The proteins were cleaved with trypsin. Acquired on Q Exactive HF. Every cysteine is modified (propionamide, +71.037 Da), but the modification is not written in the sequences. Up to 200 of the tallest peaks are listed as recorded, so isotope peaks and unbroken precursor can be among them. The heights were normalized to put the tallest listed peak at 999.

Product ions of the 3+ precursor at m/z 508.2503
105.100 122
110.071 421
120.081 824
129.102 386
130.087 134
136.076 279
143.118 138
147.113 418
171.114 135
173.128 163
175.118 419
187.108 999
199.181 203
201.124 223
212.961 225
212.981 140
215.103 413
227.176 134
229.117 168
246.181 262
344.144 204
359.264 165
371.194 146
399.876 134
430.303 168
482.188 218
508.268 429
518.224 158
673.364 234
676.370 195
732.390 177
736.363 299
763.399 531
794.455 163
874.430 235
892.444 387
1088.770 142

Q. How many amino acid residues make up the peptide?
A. It contains 14 residues.

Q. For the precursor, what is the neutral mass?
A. 1521.729 Da, obtained as 3 × (m/z − 1.00728).

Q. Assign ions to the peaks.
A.
| m/z | ion |
|---|---|
| 147.113 | y1 |
| 246.181 | y2 |
| 359.264 | y3 |
| 430.303 | y4 |
| 676.370 | y6 |
| 763.399 | y7 |
| 892.444 | y8 |
| 215.103 | b2 |
| 344.144 | b3 |
| 129.102 | y1-H2O |
| 130.087 | y1-NH3 |
| 874.430 | y8-H2O |
| 187.108 | a2 |
| 173.128 | internal-SI-CO |
| 201.124 | internal-SI |
| 229.117 | internal-VE |

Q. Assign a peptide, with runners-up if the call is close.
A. DVESSIESDMALVK (confident)